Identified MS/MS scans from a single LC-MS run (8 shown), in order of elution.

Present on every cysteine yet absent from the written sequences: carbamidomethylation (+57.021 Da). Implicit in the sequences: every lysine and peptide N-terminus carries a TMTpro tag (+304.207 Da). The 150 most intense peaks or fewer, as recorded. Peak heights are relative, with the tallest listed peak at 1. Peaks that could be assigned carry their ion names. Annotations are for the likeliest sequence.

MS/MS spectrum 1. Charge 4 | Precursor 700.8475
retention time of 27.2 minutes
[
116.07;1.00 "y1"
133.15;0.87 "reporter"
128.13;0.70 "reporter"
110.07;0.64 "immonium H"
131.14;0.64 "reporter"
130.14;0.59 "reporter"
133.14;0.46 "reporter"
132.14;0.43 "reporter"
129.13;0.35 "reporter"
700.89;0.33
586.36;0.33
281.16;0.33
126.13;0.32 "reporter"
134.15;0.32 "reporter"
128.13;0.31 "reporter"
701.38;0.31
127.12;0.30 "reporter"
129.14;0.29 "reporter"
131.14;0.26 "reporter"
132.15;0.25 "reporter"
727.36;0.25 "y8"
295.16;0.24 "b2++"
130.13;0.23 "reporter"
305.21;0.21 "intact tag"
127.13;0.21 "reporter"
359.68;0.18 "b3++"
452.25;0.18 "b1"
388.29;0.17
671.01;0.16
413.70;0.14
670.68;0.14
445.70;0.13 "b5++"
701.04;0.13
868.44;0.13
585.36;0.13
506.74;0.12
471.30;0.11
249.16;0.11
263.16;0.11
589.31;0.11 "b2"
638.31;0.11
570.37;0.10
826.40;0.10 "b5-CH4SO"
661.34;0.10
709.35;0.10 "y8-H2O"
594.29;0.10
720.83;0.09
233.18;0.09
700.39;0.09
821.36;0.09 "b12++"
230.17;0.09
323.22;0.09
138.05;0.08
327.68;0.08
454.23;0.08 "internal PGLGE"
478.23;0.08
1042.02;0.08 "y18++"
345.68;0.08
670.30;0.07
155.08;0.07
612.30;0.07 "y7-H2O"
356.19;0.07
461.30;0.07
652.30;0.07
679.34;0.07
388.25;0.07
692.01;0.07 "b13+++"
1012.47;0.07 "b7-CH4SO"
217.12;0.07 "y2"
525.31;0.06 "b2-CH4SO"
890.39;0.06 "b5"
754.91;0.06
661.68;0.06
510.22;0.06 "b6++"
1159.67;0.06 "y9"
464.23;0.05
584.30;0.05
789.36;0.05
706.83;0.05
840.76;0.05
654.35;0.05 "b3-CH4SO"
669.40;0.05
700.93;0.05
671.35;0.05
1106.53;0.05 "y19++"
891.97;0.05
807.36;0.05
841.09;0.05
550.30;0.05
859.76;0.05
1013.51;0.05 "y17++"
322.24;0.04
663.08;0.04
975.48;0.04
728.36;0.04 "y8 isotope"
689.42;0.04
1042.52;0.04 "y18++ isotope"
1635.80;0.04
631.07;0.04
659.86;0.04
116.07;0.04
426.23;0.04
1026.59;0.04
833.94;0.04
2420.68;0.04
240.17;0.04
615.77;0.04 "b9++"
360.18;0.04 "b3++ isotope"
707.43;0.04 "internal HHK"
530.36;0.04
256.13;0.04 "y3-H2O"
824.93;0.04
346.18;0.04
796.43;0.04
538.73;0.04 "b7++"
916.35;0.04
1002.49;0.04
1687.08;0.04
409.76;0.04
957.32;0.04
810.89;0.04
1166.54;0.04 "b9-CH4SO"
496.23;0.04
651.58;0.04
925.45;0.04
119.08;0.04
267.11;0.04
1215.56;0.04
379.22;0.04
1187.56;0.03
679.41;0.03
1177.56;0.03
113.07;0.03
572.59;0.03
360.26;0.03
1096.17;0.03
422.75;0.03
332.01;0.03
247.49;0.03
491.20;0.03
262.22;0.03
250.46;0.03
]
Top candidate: M(ox)HEGDEGPGHHHKPGLGEGTP
Reliability: 99%
Calculated monoisotopic mass: 2799.3644 Da
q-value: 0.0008
Organism: Homo sapiens

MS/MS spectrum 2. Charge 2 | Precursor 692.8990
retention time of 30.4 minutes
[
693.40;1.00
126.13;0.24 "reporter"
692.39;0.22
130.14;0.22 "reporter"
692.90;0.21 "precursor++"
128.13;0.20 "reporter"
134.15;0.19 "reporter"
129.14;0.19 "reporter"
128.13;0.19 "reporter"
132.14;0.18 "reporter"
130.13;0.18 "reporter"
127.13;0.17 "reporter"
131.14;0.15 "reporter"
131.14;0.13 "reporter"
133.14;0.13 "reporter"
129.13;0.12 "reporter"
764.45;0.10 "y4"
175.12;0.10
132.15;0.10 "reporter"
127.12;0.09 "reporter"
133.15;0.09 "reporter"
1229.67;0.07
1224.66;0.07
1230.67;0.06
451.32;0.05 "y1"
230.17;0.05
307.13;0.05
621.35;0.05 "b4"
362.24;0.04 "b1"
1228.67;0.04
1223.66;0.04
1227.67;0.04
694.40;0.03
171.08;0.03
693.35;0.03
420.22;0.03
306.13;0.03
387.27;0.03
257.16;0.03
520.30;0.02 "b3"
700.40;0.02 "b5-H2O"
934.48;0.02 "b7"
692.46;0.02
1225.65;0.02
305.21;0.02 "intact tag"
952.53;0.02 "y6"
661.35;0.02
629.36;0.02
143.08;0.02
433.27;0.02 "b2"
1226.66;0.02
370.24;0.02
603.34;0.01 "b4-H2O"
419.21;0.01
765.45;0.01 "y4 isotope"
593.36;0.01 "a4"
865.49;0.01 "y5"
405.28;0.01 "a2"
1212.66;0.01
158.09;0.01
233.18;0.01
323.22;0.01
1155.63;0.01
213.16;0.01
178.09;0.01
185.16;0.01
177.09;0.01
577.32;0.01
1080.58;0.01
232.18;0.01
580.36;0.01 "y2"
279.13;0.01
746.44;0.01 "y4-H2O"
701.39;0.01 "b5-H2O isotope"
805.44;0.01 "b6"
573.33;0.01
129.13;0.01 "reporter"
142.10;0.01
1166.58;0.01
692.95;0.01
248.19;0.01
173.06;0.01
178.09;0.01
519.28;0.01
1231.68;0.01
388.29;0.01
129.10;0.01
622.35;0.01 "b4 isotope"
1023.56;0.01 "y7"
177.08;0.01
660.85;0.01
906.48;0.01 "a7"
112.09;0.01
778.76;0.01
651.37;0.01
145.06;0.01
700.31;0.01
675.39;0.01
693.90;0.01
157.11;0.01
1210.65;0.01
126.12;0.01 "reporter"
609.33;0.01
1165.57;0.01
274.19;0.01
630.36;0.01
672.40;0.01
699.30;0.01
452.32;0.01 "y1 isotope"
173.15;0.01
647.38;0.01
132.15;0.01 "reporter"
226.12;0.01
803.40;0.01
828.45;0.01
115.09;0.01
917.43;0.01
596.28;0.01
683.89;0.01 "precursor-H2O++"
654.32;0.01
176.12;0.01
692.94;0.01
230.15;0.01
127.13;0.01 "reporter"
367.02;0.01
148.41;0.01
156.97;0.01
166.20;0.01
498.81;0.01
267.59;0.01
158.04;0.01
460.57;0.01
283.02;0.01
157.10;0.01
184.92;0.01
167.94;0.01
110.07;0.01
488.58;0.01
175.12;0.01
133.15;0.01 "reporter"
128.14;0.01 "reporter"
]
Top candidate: GASTPSEK
Reliability: 99%
Calculated monoisotopic mass: 1383.7855 Da
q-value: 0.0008
Organism: Homo sapiens

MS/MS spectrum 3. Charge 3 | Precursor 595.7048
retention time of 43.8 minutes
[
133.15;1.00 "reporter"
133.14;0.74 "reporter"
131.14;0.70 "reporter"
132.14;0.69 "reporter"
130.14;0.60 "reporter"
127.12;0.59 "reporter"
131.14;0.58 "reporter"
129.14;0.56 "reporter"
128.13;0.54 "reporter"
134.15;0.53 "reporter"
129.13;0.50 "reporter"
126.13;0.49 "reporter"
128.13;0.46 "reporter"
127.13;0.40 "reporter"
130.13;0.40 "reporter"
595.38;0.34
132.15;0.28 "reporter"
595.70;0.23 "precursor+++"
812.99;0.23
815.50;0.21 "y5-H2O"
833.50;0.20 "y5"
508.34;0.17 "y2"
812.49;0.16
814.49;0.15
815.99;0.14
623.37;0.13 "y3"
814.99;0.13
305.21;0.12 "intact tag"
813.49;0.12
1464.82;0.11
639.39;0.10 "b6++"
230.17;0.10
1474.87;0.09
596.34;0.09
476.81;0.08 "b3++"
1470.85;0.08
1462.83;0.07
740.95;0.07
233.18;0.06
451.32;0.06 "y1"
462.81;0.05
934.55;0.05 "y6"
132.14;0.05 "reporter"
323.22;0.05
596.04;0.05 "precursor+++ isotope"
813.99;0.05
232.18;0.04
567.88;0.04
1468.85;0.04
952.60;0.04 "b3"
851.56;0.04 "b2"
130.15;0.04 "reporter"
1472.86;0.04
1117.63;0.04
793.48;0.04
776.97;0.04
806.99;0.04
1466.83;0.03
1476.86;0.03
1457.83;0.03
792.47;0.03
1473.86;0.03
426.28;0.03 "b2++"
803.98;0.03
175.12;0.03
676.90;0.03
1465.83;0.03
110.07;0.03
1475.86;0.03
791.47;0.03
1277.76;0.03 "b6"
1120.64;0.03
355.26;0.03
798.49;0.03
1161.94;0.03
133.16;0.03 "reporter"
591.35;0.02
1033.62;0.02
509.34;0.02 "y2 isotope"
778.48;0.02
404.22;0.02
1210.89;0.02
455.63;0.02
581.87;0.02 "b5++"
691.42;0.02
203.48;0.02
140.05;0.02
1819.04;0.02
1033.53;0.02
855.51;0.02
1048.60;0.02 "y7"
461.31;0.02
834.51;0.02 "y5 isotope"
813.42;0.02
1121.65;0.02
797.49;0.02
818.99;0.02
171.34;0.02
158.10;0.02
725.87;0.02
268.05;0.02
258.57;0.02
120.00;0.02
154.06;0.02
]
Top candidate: KNTPIDGK
Reliability: 99%
Calculated monoisotopic mass: 1784.0978 Da
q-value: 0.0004
Organism: Homo sapiens

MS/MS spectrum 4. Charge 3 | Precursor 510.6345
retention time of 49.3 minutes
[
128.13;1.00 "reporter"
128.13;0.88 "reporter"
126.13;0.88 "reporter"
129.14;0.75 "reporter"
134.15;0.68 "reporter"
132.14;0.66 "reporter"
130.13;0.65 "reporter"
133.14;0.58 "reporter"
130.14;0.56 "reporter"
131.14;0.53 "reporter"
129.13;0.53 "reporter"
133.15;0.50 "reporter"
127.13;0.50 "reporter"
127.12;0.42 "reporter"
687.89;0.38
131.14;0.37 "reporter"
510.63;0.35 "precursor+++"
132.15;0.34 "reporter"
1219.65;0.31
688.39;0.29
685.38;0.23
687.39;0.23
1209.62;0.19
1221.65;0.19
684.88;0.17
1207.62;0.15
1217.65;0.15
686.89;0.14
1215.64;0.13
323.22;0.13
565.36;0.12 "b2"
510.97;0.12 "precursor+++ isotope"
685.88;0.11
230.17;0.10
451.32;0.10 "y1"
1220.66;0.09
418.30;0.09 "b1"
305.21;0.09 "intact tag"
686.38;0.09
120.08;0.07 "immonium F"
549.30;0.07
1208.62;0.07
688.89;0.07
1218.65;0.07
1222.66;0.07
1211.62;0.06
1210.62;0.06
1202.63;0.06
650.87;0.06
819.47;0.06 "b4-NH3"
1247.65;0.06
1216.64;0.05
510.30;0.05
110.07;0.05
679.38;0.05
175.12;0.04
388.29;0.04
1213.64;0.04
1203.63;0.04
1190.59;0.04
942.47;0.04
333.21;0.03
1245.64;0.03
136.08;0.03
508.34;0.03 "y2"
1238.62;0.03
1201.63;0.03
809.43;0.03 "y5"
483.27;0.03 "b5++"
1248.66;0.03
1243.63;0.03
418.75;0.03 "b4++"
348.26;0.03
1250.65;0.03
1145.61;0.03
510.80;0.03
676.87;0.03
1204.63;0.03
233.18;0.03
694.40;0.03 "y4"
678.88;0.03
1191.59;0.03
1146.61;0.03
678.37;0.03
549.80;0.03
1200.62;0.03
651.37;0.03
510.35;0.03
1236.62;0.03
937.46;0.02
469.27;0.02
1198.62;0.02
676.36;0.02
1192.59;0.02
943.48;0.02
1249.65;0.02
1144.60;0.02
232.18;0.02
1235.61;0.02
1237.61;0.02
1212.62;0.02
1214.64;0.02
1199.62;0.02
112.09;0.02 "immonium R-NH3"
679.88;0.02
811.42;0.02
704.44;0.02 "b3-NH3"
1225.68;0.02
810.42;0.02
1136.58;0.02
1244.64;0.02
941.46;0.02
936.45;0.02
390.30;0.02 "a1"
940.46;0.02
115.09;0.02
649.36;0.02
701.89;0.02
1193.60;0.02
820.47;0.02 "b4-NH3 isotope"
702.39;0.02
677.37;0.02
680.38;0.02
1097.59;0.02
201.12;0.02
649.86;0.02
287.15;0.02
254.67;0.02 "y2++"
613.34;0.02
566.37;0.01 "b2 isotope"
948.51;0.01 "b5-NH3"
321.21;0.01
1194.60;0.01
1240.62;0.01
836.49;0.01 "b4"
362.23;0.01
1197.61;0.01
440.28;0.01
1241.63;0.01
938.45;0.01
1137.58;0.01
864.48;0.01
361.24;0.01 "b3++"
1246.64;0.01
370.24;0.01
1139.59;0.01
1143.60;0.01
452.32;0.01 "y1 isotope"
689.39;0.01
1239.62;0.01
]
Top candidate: IFRDEGGK
Reliability: 90%
Calculated monoisotopic mass: 1528.8859 Da
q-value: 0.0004
Organism: Homo sapiens

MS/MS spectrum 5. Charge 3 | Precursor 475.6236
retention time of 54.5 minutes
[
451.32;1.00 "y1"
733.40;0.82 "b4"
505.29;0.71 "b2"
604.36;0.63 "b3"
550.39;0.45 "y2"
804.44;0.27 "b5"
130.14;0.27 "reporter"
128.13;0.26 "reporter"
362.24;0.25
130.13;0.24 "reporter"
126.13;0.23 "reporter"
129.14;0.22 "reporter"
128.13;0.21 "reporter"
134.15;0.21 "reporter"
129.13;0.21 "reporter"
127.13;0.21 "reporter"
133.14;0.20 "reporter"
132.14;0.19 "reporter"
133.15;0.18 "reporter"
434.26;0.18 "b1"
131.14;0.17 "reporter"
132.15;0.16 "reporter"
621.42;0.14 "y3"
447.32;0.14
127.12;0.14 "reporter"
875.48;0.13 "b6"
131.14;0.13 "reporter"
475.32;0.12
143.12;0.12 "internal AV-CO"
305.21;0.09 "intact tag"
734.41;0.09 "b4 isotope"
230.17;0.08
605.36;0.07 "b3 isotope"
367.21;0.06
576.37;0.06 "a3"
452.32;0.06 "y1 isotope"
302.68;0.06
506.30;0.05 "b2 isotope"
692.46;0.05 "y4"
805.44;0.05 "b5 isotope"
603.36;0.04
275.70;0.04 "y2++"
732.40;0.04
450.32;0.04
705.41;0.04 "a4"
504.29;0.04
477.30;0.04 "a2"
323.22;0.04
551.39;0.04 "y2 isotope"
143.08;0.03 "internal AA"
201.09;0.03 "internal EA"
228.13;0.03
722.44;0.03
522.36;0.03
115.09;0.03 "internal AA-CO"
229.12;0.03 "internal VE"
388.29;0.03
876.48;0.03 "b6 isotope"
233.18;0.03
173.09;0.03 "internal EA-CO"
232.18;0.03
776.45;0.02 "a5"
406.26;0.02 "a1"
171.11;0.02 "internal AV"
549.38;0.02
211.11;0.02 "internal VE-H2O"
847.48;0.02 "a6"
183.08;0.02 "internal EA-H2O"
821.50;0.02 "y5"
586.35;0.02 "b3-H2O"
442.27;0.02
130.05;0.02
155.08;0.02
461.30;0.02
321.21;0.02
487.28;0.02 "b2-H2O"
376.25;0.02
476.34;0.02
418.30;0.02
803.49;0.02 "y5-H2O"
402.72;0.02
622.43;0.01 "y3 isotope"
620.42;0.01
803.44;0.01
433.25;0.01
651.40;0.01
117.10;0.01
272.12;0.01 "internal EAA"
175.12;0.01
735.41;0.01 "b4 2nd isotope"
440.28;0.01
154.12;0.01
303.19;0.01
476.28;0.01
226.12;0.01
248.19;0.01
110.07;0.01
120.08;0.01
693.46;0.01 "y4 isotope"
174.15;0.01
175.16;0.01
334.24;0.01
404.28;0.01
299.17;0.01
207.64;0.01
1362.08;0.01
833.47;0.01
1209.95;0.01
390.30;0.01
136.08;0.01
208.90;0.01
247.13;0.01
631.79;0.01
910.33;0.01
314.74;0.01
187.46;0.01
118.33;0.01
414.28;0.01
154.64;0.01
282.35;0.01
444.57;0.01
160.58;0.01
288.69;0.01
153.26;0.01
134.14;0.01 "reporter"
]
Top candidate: EAVEAAVK
Reliability: 99%
Calculated monoisotopic mass: 1423.8532 Da
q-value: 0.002
Organism: Homo sapiens

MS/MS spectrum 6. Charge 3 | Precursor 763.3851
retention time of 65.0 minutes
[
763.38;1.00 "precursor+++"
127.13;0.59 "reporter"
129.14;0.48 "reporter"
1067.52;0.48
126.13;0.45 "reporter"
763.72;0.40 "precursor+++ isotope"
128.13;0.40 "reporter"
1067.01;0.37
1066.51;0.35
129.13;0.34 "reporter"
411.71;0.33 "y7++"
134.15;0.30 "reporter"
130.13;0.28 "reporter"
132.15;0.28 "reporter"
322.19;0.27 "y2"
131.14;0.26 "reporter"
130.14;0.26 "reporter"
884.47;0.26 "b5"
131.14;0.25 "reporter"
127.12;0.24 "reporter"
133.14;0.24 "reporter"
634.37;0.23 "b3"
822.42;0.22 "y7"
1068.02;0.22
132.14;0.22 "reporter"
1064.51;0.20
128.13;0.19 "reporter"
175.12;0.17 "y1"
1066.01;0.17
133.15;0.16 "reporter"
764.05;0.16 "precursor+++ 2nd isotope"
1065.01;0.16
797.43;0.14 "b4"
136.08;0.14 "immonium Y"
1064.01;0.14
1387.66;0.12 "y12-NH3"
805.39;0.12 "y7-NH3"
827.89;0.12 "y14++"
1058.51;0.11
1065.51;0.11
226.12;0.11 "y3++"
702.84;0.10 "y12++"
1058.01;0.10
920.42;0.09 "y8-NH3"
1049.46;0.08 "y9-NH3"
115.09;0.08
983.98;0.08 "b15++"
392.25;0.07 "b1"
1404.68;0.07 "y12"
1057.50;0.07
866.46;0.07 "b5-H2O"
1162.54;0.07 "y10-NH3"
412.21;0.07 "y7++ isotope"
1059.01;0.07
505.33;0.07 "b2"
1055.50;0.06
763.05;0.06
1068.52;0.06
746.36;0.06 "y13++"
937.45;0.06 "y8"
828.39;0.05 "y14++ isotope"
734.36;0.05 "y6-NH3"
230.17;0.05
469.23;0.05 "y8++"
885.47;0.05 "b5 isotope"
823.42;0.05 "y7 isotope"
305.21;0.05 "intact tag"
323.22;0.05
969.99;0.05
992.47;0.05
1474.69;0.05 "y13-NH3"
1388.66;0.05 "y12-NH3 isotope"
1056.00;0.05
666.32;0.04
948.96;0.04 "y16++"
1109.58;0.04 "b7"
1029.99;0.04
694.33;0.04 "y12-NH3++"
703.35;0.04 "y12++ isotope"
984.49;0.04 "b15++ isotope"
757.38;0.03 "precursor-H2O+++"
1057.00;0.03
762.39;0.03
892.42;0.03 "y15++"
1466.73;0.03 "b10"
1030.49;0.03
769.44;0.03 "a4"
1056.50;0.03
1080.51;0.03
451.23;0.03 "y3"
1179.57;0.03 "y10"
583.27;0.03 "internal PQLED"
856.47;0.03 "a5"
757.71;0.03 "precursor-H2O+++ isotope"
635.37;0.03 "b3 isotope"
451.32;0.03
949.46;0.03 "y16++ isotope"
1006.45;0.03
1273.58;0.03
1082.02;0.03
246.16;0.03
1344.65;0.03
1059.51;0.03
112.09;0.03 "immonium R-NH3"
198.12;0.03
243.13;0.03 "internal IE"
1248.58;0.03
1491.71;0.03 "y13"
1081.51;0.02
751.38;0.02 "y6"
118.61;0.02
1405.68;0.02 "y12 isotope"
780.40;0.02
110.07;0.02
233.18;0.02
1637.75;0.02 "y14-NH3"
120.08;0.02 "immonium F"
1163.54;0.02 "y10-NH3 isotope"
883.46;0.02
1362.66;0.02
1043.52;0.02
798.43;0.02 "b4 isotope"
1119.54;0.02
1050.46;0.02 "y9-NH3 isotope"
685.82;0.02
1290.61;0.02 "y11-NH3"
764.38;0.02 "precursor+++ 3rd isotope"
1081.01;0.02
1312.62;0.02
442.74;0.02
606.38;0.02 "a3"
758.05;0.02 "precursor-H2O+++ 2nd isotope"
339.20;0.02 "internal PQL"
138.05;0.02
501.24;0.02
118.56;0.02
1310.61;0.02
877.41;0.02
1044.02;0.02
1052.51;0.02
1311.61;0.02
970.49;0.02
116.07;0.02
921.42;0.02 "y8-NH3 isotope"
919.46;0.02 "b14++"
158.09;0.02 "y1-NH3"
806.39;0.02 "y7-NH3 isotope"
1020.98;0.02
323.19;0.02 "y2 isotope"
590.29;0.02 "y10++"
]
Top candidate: SIEYSPQLEDAGSREFR
Reliability: 99%
Calculated monoisotopic mass: 2287.1405 Da
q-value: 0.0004
Organism: Homo sapiens

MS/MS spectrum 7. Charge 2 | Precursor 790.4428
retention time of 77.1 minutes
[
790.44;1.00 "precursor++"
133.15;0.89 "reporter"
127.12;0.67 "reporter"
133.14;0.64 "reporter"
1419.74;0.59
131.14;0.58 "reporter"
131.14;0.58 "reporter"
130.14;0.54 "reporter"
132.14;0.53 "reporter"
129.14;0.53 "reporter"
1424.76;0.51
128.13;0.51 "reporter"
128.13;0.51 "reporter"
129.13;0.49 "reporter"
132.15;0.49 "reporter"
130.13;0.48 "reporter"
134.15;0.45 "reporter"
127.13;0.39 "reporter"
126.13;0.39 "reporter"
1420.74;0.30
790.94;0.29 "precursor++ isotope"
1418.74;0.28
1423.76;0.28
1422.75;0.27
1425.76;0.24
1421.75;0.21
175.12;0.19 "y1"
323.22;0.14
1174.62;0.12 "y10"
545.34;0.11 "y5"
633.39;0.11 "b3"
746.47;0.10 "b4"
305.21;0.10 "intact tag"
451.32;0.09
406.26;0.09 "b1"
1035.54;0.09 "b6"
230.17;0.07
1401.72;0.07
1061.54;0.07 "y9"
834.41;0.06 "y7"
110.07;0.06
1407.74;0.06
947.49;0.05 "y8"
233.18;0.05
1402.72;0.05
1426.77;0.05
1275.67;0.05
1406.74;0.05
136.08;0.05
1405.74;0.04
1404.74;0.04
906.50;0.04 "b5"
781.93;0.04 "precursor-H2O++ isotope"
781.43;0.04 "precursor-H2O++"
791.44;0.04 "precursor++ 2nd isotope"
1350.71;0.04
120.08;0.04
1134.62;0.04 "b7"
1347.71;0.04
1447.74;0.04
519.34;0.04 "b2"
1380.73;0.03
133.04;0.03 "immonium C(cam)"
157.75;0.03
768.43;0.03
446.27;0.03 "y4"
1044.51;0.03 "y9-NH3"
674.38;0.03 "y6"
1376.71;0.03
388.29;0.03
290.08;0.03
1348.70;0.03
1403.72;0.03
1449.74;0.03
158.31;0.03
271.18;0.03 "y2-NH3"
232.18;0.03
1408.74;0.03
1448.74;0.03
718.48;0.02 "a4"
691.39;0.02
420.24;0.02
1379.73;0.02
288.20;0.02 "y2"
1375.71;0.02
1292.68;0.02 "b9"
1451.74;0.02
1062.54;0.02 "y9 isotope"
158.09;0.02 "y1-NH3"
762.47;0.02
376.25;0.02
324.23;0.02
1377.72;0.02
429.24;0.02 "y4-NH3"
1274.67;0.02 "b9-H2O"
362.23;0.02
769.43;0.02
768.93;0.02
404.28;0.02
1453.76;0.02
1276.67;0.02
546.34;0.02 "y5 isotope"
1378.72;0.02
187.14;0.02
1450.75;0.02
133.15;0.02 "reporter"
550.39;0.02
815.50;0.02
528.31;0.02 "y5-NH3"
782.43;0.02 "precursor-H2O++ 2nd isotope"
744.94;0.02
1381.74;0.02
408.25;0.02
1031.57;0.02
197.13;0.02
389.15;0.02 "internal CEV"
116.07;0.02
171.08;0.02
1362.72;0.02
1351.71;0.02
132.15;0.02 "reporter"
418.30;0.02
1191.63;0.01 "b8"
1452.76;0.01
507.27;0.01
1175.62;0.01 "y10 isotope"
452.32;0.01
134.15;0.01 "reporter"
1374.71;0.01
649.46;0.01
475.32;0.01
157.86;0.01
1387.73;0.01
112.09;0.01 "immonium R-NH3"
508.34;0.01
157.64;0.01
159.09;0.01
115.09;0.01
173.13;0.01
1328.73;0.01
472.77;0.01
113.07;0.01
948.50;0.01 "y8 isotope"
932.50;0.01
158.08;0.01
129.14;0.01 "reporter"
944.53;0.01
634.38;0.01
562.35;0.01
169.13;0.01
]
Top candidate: TLNICEVGTIR
Reliability: 99%
Calculated monoisotopic mass: 1578.8724 Da
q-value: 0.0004
Organism: Homo sapiens

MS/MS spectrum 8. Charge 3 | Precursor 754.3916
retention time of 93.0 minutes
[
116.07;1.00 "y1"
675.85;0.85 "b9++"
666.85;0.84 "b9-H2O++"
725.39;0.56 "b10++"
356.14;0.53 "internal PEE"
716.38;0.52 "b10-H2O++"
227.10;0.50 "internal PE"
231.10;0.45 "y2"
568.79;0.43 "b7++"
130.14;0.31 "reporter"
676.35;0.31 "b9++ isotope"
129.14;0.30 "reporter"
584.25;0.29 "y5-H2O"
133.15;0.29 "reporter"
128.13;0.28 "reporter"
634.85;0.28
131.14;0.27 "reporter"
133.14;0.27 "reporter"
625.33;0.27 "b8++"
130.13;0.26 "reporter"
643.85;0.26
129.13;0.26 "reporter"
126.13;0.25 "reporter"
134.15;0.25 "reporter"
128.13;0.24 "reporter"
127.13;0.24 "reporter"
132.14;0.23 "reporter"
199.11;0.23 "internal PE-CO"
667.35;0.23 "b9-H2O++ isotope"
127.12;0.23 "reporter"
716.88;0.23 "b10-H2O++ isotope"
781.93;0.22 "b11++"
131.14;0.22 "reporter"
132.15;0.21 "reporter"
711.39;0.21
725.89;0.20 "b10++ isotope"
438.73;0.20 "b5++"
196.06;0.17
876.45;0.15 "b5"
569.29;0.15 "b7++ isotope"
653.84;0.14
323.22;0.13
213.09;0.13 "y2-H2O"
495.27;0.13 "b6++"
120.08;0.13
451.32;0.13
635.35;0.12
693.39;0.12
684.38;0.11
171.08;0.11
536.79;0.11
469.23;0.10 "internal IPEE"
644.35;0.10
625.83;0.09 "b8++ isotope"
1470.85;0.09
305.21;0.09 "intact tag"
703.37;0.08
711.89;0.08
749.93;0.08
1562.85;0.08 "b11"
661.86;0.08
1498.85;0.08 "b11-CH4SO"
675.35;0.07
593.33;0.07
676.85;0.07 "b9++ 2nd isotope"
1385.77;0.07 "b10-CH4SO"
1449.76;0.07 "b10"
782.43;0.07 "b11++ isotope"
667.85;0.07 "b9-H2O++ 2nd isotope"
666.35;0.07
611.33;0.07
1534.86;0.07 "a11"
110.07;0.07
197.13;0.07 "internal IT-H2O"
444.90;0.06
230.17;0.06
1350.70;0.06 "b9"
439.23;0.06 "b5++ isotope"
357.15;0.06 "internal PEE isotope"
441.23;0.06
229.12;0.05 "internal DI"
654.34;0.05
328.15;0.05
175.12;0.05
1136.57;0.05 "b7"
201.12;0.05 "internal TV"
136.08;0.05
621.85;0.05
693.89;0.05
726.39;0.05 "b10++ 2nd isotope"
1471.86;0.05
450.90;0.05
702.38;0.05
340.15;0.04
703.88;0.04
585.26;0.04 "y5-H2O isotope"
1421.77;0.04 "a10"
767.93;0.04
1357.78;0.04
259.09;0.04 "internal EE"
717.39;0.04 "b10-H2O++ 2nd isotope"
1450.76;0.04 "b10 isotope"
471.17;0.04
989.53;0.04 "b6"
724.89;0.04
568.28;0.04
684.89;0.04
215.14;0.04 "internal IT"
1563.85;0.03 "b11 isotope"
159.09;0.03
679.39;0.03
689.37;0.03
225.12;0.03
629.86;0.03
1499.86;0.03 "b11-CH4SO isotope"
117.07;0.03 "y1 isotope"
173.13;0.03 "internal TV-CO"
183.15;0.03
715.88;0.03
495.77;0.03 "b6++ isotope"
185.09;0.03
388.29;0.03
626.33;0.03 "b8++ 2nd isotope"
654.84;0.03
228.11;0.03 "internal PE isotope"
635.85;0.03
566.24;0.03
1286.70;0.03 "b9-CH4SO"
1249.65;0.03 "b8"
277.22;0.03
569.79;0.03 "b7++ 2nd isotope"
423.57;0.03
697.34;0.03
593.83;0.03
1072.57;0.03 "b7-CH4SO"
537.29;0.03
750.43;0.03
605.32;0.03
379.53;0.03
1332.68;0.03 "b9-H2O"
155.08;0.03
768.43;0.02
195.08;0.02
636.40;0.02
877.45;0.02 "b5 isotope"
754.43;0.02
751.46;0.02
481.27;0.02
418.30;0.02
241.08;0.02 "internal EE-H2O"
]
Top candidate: RGNEDIM(ox)ITVIPEEIDP
Reliability: 99%
Calculated monoisotopic mass: 2260.1582 Da
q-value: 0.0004
Organism: Homo sapiens

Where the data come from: Sample: Homo sapiens. Proteolytic enzyme: trypsin. Note that the data were acquired on Orbitrap Exploris 480 with HCD fragmentation.